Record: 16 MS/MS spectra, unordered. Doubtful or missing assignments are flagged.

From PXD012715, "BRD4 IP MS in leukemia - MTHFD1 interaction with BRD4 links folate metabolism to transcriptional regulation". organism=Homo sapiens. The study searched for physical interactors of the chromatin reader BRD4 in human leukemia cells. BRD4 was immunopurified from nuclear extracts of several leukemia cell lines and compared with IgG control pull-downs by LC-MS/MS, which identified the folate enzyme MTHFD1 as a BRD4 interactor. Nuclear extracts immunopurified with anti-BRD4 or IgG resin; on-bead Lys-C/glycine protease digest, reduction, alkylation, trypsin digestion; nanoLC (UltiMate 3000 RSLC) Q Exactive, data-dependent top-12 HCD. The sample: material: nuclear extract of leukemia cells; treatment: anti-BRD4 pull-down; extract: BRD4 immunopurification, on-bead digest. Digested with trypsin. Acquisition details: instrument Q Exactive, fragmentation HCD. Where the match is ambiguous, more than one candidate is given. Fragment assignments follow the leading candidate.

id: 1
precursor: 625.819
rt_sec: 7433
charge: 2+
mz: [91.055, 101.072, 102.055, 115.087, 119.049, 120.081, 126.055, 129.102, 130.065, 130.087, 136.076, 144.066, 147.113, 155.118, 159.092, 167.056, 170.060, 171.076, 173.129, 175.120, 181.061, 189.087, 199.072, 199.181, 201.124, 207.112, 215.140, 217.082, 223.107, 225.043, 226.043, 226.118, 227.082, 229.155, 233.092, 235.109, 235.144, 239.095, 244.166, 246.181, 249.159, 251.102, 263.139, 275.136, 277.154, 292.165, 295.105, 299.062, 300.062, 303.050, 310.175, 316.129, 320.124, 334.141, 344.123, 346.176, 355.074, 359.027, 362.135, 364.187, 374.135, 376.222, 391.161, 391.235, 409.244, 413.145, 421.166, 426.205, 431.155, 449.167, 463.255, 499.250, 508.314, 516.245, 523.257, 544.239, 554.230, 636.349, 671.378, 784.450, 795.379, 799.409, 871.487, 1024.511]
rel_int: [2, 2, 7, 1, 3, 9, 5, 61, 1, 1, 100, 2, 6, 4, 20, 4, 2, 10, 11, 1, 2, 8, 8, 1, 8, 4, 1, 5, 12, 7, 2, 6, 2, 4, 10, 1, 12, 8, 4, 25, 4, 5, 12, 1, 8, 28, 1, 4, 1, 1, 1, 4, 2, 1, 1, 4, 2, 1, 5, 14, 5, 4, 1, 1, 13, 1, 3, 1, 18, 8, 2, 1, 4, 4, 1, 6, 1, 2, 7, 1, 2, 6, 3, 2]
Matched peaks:
mz,ion
102.055,a1
136.076,Y immonium
189.087,a2
199.072,b2-H2O
217.082,b2
229.155,y2-NH3
246.181,y2
346.176,int YSI-H2O
362.135,b3-H2O
364.187,int YSI
376.222,int IYV
391.235,y3-H2O
409.244,y3
426.205,int YVY
449.167,b4-H2O
463.255,int SIYV
508.314,y4
671.378,y5
871.487,y7
Call: ESYSIYVYKV, confident, 99%
PTMs: none
Explained intensity: 38%
Termini: one end was not made by the enzyme

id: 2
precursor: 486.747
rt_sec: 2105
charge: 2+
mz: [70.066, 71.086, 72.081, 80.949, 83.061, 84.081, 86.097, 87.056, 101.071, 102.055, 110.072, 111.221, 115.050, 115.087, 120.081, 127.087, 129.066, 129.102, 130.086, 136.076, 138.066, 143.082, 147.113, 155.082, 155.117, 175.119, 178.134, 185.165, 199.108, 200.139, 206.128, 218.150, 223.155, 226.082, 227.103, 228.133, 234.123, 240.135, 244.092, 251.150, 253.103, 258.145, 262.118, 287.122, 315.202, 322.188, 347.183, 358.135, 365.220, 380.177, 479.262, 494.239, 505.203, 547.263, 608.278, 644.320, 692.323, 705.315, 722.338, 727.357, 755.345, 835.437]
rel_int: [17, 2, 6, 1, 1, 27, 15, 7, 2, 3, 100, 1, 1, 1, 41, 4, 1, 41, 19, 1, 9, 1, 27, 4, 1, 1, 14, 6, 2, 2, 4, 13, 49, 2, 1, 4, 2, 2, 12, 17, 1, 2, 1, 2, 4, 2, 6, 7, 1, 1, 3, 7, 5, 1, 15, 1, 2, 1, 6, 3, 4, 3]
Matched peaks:
mz,ion
84.081,K-NH3 immonium
86.097,L/I immonium
87.056,N immonium
102.055,E immonium
110.072,H immonium
120.081,F immonium
129.102,y1-H2O
130.086,y1-NH3
147.113,y1
200.139,y2-H2O
218.150,y2
223.155,a2
226.082,int NE-H2O
228.133,int IN
234.123,int NF-CO
240.135,y4(2+)
244.092,int NE
251.150,b2
262.118,int NF
347.183,b3-H2O
358.135,int NEN
365.220,y3
479.262,y4
494.239,b4
505.203,int NENF
608.278,b5
705.315,y6-NH3
722.338,y6
727.357,a6
755.345,b6
835.437,y7
Call: HINENFAK, confident, 99%
PTMs: none
Explained intensity: 82%
Termini: one end was not made by the enzyme

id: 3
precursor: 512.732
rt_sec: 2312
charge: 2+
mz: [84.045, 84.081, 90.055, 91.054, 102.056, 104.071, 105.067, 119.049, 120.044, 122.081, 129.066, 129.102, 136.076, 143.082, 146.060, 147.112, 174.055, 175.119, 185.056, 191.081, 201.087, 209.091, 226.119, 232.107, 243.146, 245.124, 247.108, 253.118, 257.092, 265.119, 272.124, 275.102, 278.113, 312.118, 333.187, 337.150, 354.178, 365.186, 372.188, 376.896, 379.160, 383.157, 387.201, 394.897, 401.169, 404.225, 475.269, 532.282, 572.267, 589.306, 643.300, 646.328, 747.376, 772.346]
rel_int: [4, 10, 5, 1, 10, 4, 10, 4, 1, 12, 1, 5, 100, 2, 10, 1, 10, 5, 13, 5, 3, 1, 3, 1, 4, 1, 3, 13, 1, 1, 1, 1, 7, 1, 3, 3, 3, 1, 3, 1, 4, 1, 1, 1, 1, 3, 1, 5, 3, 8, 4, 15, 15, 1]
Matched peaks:
mz,ion
84.045,E-H2O immonium
84.081,K-NH3 immonium
90.055,y1
102.056,E immonium
136.076,Y immonium
143.082,int AA
201.087,int EA
226.119,b2-NH3
243.146,b2
253.118,y2
272.124,int EAA
354.178,b3-H2O
372.188,b3
401.169,int EEAA
572.267,b5
643.300,b6
772.346,b7
Call: NKEEAAEYA, probable, 85%
PTMs: none
Explained intensity: 51%
Termini: one end was not made by the enzyme

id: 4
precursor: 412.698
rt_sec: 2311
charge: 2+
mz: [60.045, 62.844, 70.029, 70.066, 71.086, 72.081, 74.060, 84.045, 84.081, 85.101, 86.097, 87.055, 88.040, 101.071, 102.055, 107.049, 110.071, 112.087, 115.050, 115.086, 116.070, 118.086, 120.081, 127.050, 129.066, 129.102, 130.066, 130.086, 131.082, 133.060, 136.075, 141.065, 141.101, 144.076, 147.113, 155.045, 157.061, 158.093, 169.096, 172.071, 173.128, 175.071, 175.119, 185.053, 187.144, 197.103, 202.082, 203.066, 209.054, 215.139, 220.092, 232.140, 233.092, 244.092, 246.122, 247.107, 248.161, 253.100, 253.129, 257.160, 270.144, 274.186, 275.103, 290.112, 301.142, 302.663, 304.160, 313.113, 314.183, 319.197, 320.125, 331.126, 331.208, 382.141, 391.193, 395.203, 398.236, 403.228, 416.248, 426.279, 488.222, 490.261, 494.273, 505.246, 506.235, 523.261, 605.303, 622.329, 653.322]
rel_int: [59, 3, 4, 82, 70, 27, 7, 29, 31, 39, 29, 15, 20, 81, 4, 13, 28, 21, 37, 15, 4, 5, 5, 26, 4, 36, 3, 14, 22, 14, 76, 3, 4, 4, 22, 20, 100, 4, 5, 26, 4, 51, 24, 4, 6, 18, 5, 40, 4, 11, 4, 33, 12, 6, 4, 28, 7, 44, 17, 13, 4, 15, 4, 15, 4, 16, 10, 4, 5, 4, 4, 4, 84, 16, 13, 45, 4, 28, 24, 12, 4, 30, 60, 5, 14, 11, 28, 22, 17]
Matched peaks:
mz,ion
60.045,a1
72.081,V immonium
84.045,Q-NH3 immonium
88.040,D immonium
101.071,Q immonium
112.087,R-NH3 immonium
118.086,y1
136.075,Y immonium
175.071,a2
185.053,b2-H2O
203.066,b2
257.160,y2-NH3
274.186,y2
313.113,b3-H2O
314.183,y3-NH3
331.126,b3
331.208,y3
494.273,y4
605.303,y5-NH3
622.329,y5
Call: SDQYGRV, probable, 95%
PTMs: none
Explained intensity: 35%
Termini: one end was not made by the enzyme

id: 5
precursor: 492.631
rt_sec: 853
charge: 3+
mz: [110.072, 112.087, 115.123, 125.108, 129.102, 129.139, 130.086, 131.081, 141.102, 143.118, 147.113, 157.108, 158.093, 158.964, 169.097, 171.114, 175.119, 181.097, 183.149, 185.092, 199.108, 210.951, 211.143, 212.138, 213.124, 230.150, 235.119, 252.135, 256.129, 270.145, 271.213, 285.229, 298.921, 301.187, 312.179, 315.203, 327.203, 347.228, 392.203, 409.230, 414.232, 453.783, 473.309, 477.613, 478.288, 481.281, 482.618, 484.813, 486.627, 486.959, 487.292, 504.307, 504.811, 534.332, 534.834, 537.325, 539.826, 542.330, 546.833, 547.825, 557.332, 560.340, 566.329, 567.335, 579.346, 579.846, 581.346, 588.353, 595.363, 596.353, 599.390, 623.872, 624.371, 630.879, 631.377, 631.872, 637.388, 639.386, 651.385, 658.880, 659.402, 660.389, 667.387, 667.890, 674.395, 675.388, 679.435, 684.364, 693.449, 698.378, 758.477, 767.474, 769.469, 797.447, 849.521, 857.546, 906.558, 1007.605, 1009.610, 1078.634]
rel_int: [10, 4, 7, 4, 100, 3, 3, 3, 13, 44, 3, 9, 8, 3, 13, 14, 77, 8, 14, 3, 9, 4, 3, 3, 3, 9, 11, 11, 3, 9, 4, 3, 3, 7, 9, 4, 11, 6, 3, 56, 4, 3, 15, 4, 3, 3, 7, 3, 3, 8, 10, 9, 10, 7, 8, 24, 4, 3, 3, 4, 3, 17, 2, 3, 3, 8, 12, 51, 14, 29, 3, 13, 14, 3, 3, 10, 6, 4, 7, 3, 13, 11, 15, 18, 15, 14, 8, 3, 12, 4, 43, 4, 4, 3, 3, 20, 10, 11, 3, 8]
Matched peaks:
mz,ion
110.072,H immonium
112.087,R-NH3 immonium
157.108,y1-H2O
158.093,y1-NH3
175.119,y1
199.108,b2-NH3
256.129,int SAP
270.145,b3-NH3
312.179,y2
392.203,y3-NH3
409.230,y3
486.627,precursor-H2O(3+)
486.959,precursor-NH3(3+)
487.292,precursor-NH3(3+)+i
534.332,b11(2+)
534.834,b11(2+)+i
537.325,y4
546.833,y10(2+)
595.363,y11(2+)
630.879,y12(2+)
631.377,y12(2+)+i
651.385,b13(2+)
674.395,y13(2+)
Call: KSAPATGGVK(+42.05)KPHR, likely, 80%

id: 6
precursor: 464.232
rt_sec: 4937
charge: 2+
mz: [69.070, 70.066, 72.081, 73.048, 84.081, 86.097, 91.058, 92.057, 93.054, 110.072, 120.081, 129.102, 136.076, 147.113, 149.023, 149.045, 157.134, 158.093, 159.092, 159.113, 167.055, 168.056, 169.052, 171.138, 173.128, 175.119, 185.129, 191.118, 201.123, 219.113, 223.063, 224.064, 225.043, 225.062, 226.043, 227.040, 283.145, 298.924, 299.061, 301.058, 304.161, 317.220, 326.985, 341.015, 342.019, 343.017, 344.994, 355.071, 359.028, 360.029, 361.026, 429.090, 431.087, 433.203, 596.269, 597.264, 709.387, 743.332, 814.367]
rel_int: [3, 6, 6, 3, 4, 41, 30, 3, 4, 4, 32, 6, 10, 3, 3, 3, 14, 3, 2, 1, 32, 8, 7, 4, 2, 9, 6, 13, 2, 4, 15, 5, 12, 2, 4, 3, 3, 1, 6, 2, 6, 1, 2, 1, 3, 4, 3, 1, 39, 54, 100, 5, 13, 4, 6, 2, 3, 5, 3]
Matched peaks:
mz,ion
86.097,L/I immonium
120.081,F immonium
136.076,Y immonium
157.134,a2
158.093,y1-NH3
175.119,y1
185.129,b2
304.161,y2
433.203,y3
596.269,y4
743.332,y5
814.367,y6
Call: IAFYEER, probable, 90%
PTMs: none
Explained intensity: 24%
Termini: one end was not made by the enzyme

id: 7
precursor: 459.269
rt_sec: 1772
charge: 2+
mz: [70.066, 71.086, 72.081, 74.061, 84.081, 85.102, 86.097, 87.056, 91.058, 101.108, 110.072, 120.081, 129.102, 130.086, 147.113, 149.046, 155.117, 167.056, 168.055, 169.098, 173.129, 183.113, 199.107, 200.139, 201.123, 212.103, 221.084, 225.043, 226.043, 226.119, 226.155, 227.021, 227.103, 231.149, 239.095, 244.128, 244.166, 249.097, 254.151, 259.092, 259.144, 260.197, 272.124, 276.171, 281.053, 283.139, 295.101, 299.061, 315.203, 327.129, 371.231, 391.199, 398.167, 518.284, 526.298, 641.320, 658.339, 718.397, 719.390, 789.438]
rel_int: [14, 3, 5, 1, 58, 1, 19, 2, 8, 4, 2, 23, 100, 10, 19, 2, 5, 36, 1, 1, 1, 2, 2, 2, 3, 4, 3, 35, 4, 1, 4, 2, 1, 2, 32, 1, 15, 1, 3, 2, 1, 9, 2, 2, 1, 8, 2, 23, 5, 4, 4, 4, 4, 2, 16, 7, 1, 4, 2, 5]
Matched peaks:
mz,ion
72.081,V immonium
74.061,T immonium
84.081,K-NH3 immonium
86.097,L/I immonium
101.108,a1
129.102,y1-H2O
130.086,y1-NH3
147.113,y1
183.113,b2-NH3
200.139,b2
260.197,y2
371.231,y3-H2O
518.284,y4
641.320,b6-NH3
658.339,b6
718.397,y6
789.438,y7
Call: KATVEELK, likely, 75%

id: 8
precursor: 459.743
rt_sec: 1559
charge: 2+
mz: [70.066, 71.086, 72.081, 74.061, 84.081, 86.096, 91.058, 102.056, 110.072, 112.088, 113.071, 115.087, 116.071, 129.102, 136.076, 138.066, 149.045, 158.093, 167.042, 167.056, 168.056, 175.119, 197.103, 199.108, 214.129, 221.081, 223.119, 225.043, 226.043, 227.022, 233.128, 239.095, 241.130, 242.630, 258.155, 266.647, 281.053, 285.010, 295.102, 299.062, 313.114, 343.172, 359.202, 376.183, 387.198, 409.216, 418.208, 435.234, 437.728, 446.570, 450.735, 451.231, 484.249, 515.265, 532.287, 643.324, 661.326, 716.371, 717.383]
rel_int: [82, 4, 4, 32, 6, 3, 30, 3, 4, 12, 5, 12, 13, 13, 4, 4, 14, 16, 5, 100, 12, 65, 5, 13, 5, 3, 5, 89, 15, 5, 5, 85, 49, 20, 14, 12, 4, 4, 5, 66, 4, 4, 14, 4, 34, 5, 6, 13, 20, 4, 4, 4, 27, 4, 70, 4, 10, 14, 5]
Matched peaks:
mz,ion
70.066,P immonium
74.061,a1
102.056,E immonium
112.088,R-NH3 immonium
136.076,Y immonium
158.093,y1-NH3
175.119,y1
241.130,b2-NH3
242.630,b4(2+)
258.155,b2
266.647,y4(2+)
359.202,a3
387.198,b3
409.216,y6(2+)
418.208,y3-NH3
435.234,y3
450.735,precursor-H2O(2+)
451.231,precursor-NH3(2+)
484.249,b4
515.265,y4-NH3
532.287,y4
643.324,y5-H2O
661.326,y5
Call: TREPPYR, probable, 95%
PTMs: none
Explained intensity: 46%
Termini: one end was not made by the enzyme

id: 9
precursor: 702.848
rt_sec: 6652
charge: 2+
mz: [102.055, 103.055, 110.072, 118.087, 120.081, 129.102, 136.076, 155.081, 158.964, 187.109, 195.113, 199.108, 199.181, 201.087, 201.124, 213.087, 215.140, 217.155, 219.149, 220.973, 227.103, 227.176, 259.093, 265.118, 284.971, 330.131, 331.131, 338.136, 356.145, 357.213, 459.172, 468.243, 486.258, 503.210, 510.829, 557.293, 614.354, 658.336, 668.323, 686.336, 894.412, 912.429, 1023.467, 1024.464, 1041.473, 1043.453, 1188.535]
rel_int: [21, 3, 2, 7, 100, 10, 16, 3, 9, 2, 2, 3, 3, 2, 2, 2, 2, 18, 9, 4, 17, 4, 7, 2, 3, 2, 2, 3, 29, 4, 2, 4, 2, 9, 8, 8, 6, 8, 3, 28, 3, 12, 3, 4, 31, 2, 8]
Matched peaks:
mz,ion
102.055,E immonium
118.087,y1
120.081,F immonium
199.108,int EP-CO
201.087,int EA
217.155,y2
227.103,int EP
259.093,int EE
330.131,int EEA
338.136,int EPE-H2O
356.145,int EPE
357.213,b3
459.172,int EEAE
468.243,b4-H2O
486.258,b4
503.210,int PEEF
557.293,b5
658.336,a6
668.323,b6-H2O
686.336,b6
894.412,b8-H2O
912.429,b8
1023.467,b9-H2O
1024.464,b9-H2O+i
1041.473,b9
1188.535,b10
Call: KVEEAEPEEFVV, confident, 99%
PTMs: none
Explained intensity: 78%
Termini: one end was not made by the enzyme

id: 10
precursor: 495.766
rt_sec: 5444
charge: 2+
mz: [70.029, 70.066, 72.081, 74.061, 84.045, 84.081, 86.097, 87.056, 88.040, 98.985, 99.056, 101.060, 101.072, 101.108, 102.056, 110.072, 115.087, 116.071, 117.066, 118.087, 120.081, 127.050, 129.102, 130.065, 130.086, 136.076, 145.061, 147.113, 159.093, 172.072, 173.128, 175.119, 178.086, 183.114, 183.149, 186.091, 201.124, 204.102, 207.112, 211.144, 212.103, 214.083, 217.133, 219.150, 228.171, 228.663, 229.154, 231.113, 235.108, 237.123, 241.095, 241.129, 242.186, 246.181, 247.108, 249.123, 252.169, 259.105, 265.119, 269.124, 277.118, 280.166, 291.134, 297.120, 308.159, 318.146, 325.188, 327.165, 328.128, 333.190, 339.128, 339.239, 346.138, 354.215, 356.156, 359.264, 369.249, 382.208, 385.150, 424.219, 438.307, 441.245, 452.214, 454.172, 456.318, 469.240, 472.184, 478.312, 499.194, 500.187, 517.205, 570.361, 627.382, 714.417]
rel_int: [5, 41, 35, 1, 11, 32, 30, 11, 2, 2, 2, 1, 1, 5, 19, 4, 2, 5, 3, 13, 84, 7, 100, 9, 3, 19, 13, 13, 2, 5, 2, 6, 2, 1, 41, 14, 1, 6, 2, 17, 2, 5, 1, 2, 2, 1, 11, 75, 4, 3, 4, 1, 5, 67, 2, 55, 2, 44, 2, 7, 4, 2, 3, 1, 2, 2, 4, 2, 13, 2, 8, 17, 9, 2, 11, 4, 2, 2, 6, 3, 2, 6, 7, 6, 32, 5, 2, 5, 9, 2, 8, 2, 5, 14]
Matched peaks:
mz,ion
70.066,P immonium
72.081,V immonium
84.045,E-H2O immonium
84.081,K-NH3 immonium
86.097,L/I immonium
87.056,N immonium
101.108,K immonium
102.056,a1
117.066,int SG-CO
118.087,y1
120.081,F immonium
127.050,int SG-H2O
145.061,int SG
172.072,int GN
183.149,int PI-CO
207.112,int FS-CO
211.144,int PI
212.103,int NP
228.171,y2-H2O
228.663,y4(2+)
229.154,y2-NH3
235.108,int FS
242.186,int IK
246.181,y2
249.123,a2
259.105,b2-H2O
269.124,int GNP
277.118,b2
325.188,int NPI
339.239,int PIK
346.138,b3-H2O
356.156,int SGNP
359.264,y3
382.208,int GNPI
438.307,y4-H2O
456.318,y4
517.205,b5-H2O
570.361,y5
627.382,y6
714.417,y7
Call: EFSGNPIKV, confident, 99%
PTMs: none
Explained intensity: 64%
Termini: one end was not made by the enzyme

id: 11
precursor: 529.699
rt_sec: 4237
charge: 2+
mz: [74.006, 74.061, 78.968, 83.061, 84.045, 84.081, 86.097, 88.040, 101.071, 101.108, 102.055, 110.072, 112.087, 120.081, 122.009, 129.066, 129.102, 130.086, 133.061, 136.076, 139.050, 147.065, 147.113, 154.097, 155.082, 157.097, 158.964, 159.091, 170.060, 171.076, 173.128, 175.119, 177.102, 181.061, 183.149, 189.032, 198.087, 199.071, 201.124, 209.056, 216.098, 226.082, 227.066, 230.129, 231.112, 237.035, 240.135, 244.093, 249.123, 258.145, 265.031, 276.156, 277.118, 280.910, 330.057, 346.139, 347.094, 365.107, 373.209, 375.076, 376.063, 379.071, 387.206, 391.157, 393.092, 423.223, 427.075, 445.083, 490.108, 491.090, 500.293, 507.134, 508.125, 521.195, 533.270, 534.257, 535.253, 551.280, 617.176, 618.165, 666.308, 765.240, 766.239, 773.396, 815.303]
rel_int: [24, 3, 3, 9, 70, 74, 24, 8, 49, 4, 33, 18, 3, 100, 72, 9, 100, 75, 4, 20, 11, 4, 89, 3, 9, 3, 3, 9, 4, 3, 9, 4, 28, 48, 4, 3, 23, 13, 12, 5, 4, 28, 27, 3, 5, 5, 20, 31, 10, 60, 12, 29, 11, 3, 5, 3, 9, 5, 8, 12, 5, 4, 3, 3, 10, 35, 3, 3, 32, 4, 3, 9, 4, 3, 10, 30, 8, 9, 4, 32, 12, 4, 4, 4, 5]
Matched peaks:
mz,ion
84.045,E-H2O immonium
84.081,K-NH3 immonium
88.040,D immonium
101.071,a1
101.108,K immonium
102.055,E immonium
120.081,F immonium
129.102,y1-H2O
130.086,y1-NH3
147.113,y1
216.098,a2
226.082,b2-H2O
227.066,b2-NH3
237.035,int N(+0.98)C(+45.99)-CO
244.093,b2
249.123,int FE-CO
258.145,y2-H2O
265.031,int N(+0.98)C(+45.99)
276.156,y2
277.118,int FE
375.076,b3-H2O
376.063,b3-NH3
393.092,b3
423.223,y3
490.108,b4-H2O
491.090,b4-NH3
508.125,b4
521.195,precursor-NH3(2+)
533.270,y4-H2O
534.257,y4-NH3
551.280,y4
618.165,b5-H2O
666.308,y5
765.240,b6-H2O
815.303,y6
Call: QN(+0.98)C(+45.99)DQFEK, probable, 90%; Q(+0.98)NC(+45.99)DQFEK, unlikely, 5%
The site of the modification is ambiguous.
PTMs: deamidation on N2 and methylthio (MMTS) blocking on C3
Explained intensity: 67%

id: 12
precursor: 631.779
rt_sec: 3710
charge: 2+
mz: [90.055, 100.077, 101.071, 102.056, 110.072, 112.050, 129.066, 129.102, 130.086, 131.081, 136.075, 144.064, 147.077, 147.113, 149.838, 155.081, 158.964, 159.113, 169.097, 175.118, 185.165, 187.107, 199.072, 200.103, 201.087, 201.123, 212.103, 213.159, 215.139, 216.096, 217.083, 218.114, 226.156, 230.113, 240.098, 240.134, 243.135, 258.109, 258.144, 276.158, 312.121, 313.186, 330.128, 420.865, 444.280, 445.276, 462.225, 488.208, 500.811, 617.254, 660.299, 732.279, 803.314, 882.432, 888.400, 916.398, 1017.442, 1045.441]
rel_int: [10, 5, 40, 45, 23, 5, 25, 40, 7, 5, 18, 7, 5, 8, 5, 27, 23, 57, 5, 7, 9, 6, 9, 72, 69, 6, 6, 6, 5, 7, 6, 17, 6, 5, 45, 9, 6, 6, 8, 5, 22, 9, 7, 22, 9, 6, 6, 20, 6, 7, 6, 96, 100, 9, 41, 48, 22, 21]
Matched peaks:
mz,ion
90.055,y1
101.071,Q immonium
102.056,E immonium
200.103,y2-H2O
201.087,y2-NH3
218.114,y2
330.128,y3-NH3
488.208,b4
617.254,b5
732.279,b6
803.314,b7
888.400,a8
916.398,b8
1017.442,a9
1045.441,b9
Call: SREDEDALEQA, confident, 99%
PTMs: none
Explained intensity: 54%
Termini: one end was not made by the enzyme

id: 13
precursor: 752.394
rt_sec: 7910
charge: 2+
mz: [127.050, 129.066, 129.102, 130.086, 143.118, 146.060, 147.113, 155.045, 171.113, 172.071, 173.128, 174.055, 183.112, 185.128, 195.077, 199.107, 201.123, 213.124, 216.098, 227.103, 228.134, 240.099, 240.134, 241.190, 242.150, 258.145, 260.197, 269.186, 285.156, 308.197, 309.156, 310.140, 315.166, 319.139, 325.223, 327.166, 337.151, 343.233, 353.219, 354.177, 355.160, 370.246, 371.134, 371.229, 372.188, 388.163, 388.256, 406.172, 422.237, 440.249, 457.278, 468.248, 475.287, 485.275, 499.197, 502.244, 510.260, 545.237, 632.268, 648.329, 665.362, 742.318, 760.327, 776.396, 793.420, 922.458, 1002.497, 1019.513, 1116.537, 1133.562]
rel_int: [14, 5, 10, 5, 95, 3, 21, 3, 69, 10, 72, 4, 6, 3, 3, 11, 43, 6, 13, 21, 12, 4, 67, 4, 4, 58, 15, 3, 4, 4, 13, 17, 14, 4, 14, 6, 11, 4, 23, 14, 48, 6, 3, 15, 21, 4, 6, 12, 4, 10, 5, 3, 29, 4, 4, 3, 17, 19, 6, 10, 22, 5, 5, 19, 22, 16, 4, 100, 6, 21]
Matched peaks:
mz,ion
129.102,y1-H2O
130.086,y1-NH3
143.118,a2
147.113,y1
171.113,b2
173.128,int IS-CO
183.112,int IS-H2O
199.107,int PE-CO
201.123,int IS
216.098,int SQ
227.103,int PE
228.134,int LN
240.134,b3-H2O
242.150,int QL
258.145,b3
260.197,y2
315.166,int SLN
319.139,int QW(+3.99)
337.151,int PEQ-H2O
343.233,a4
353.219,b4-H2O
355.160,int PEQ
370.246,y3-H2O
371.229,b4
388.163,int QW(+3.99)S-H2O
388.256,y3
406.172,int QW(+3.99)S
457.278,y4-H2O
468.248,b5-NH3
475.287,y4
485.275,b5
510.260,y8(2+)
545.237,int PEQW(+3.99)
632.268,int PEQW(+3.99)S
648.329,y5-NH3
665.362,y5
760.327,int PEQW(+3.99)SQ
776.396,y6-NH3
793.420,y6
922.458,y7
1002.497,y8-NH3
1019.513,y8
1116.537,b10
1133.562,y9
Call: GISLNPEQW(+3.99)SQLK, probable, 90%
PTMs: oxidation to kynurenine on W9
Explained intensity: 84%

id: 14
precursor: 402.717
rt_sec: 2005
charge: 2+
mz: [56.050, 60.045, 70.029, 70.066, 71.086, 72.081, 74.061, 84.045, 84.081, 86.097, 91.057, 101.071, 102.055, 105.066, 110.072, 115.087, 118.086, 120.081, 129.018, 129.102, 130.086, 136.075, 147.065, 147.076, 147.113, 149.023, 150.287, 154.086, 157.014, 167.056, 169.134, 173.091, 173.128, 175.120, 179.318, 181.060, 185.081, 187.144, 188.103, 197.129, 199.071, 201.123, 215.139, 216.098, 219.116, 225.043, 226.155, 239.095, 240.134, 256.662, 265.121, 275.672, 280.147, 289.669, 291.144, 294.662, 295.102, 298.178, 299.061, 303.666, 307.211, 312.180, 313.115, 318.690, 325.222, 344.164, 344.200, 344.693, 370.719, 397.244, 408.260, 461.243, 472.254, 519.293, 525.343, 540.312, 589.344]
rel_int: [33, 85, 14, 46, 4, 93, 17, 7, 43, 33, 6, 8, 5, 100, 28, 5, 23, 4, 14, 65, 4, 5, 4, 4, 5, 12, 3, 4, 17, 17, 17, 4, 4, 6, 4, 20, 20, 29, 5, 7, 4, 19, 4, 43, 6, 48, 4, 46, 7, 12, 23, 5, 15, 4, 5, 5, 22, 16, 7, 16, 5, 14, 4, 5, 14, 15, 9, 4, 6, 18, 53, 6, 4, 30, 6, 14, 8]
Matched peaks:
mz,ion
60.045,a1
70.066,P immonium
72.081,V immonium
84.045,Q-NH3 immonium
84.081,K-NH3 immonium
101.071,Q immonium
118.086,y1
188.103,a2
199.071,b2-NH3
201.123,y2-CH4SO
216.098,b2
265.121,y2
325.222,int KPV
344.164,int PVM(+15.99)
370.719,precursor-CH4SO(2+)
397.244,y4-CH4SO
461.243,y4
525.343,y5-CH4SO
540.312,b5
589.344,y5
Call: SQKPVM(+15.99)V, possible, 40%

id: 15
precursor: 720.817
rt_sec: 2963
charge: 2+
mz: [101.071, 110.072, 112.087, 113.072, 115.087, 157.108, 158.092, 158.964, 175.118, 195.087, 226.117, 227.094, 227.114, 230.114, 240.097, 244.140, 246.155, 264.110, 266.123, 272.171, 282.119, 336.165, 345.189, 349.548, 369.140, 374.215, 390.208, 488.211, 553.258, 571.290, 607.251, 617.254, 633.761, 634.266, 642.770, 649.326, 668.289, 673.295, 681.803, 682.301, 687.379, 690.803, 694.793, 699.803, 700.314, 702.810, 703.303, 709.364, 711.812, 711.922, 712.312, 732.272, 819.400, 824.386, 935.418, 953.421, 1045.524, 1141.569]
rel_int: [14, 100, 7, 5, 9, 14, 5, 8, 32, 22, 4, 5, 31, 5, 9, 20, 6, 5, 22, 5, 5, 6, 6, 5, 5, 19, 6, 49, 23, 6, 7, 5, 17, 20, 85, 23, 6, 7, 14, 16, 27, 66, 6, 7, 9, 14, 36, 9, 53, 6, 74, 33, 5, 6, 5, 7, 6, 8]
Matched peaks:
mz,ion
101.071,Q immonium
112.087,R-NH3 immonium
157.108,y1-H2O
158.092,y1-NH3
175.118,y1
227.114,b2-NH3
244.140,b2
246.155,y2
345.189,a3
374.215,y3
488.211,b4
617.254,b5
633.761,b11(2+)
634.266,b11(2+)+i
668.289,y11-H2O(2+)
709.364,y6
711.812,precursor-H2O(2+)
712.312,precursor-NH3(2+)
732.272,b6
824.386,y7
935.418,y8-H2O
953.421,y8
Call: SREDEDALEQAR with a sodium ion in place of a proton (+21.982 Da) (unlocalised), probable, 90%

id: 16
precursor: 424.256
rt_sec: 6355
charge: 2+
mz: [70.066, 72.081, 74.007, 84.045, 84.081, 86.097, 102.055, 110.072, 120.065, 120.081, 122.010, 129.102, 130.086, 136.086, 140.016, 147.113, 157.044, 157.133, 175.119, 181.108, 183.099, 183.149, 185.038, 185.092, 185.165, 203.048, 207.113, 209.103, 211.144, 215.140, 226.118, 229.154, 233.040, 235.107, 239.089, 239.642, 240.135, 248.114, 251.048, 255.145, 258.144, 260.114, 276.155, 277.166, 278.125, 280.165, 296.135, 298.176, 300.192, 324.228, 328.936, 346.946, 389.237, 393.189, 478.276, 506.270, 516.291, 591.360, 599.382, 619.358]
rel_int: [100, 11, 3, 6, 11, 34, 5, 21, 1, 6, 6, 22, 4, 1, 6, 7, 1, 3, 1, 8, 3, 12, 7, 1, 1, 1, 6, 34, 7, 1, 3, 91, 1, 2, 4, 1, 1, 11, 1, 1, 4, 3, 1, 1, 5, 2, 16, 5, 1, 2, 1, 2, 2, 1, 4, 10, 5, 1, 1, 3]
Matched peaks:
mz,ion
70.066,P immonium
86.097,L/I immonium
110.072,H immonium
181.108,a2
185.092,int SP
209.103,b2
211.144,y2-H2O
229.154,y2
278.125,b3-H2O
280.165,int SPI-H2O
296.135,b3
298.176,int SPI
324.228,y3-H2O
393.189,b4
478.276,a5
506.270,b5
591.360,a6
619.358,b6
Call: HASPILPI, probable, 90%
PTMs: none
Explained intensity: 66%
Termini: one end was not made by the enzyme